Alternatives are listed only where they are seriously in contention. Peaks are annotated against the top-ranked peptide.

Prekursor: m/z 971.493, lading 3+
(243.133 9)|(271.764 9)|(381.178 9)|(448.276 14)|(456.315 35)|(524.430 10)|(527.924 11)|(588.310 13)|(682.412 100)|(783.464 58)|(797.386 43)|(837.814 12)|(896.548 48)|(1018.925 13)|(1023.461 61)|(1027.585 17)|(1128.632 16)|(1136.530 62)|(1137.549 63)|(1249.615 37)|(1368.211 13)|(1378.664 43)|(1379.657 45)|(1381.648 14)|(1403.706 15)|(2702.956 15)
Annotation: 456.315 -> y4 | 682.412 -> y6 +PE | 783.464 -> y7 +T | 896.548 -> y8 +L | 1027.585 -> y9 +M | 1128.632 -> y10 +T | 1403.706 -> y12 +DC(cam) | 1023.461 -> b8-NH3 | 1136.530 -> b9-NH3 | 1249.615 -> b10-NH3 | 1378.664 -> b11-NH3 | 243.133 -> internal LE | 1379.657 -> b11-NH3 isotope
Best hit: QHFIQEEQILEIDC(cam)TMLTPEPVLK via the M+1 peak
Assignment confidence: medium
Next best: none found
Measured neutral mass: 2911.457 Da (M+1 peak)

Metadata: The sample was taken from Homo sapiens. Fragmentation was done with HCD.